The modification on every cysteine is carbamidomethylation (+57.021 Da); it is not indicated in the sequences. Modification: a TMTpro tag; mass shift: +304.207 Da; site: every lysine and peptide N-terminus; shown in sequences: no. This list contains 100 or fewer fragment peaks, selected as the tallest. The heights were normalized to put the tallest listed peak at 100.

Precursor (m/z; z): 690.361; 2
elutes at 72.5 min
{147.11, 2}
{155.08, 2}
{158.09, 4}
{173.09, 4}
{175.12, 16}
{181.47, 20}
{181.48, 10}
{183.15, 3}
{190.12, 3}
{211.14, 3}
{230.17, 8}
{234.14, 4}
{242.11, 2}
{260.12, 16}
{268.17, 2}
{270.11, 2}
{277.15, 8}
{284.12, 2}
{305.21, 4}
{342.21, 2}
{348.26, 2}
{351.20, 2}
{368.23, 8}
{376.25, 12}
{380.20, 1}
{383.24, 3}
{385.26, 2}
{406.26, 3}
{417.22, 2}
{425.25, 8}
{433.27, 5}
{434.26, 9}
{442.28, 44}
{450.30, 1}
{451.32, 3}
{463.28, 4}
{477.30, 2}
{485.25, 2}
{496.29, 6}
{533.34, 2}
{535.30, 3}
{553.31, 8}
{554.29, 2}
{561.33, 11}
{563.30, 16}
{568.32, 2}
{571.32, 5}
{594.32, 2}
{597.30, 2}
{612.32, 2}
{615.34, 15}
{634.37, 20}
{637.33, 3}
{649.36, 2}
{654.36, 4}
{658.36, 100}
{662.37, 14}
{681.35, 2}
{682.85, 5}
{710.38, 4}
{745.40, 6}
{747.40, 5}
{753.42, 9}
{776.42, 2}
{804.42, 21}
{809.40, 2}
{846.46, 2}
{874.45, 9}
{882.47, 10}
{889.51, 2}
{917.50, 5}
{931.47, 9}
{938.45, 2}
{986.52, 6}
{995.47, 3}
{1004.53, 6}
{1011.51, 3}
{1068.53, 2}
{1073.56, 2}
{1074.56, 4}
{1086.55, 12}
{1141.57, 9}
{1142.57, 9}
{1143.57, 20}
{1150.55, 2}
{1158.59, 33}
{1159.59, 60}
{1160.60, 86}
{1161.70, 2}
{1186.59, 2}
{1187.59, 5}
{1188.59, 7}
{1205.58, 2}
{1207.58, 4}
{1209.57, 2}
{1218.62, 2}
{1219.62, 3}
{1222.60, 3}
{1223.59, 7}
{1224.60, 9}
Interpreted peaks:
m/z 175.12: y1 +R
m/z 385.26: y3 +PL
m/z 442.28: y4 +G
m/z 571.32: y5 +E
m/z 434.26: b1 +E
m/z 563.30: b2 +E
m/z 662.37: b3 +V
m/z 809.40: b4 +M(ox)
m/z 938.45: b5 +E
m/z 995.47: b6 +G
m/z 158.09: y1-NH3
m/z 368.23: y3-NH3
m/z 425.25: y4-NH3
m/z 553.31: y5-H2O
m/z 554.29: y5-NH3
m/z 654.36: y6-CH4SO
m/z 753.42: y7-CH4SO
m/z 882.47: y8-CH4SO
m/z 745.40: b4-CH4SO
m/z 874.45: b5-CH4SO
m/z 931.47: b6-CH4SO
m/z 1187.59: b8-H2O
m/z 406.26: a1
m/z 535.30: a2
m/z 634.37: a3
m/z 658.36: precursor-CH4SO^2+
m/z 681.35: precursor-H2O^2+
m/z 268.17: internal GPL
m/z 284.12: internal EGP
m/z 305.21: intact tag
m/z 1188.59: b8-H2O isotope
Best candidate: EEVM(ox)EGPLR, secure, 99%
PTMs: oxidation on M4; Molecular formula: C52[13C]7H99N13[15N]2O20S; Theoretical neutral mass: 1378.7087 Da; Bond coverage: 7 of 8; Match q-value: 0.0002; Source protein: Intercellular adhesion molecule 5 (Icam5, Q60625); Residues: 532-540; Taxon: Mus musculus; Neutral mass: 1378.707 Da; Order taken from the database: P7-L8

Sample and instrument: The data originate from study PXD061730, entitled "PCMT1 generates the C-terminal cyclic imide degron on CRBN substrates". The study's record names Homo sapiens and Mus musculus. Sample details: run type: fraction series; material: hippocampus; tmt channels: wild type and Crbn knockout mice (4 each); fraction: 10. Proteins were subjected to digestion with trypsin. Measured on Orbitrap Eclipse (HCD).